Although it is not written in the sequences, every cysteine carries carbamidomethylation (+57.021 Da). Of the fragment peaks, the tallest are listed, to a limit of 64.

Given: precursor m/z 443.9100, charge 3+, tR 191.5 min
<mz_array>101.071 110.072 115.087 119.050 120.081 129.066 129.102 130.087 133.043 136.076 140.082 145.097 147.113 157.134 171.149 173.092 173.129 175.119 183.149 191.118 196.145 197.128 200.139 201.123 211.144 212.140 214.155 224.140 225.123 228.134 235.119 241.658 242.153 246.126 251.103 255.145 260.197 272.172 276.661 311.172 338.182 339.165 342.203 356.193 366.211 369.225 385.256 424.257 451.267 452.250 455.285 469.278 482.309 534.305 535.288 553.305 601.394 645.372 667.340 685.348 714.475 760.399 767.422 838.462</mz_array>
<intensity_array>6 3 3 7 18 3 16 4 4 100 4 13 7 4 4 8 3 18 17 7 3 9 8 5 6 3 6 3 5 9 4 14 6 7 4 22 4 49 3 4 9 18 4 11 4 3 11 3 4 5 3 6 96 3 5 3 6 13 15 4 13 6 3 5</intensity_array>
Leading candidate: QINLTDYPIPR - high, 99%
Modifications: none
Formula: C60H96N16O18
Mass error: -0.5 ppm
Intensity explained: 69%
Backbone bonds with an ion: 9 of 10
From protein: Transcription factor 20 (TCF20, Q9UGU0)
Location: 833-843
Observed mass: 1328.708 Da
Ion assignments: 175.119 y1 | 272.172 y2 | 385.256 y3 | 482.309 y4 | 241.658 y4^2 | 645.372 y5 | 760.399 y6 | 242.153 b2 | 356.193 b3 | 469.278 b4 | 685.348 b6 | 255.145 y2-NH3 | 224.140 b2-H2O | 225.123 b2-NH3 | 338.182 b3-H2O | 339.165 b3-NH3 | 451.267 b4-H2O | 452.250 b4-NH3 | 667.340 b6-H2O | 101.071 a1 | 214.155 a2 | 183.149 int PI-CO | 200.139 int IN-CO | 211.144 int PI | 228.134 int IN | 136.076 imm. Y

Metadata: The sample is from Homo sapiens. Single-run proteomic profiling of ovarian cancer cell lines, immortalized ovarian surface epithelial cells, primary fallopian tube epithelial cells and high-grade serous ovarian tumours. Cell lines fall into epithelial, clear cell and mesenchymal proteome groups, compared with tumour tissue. Sample details: material: cell line; strain: PEO1. Proteolytic enzyme: trypsin. Fragmentation by HCD.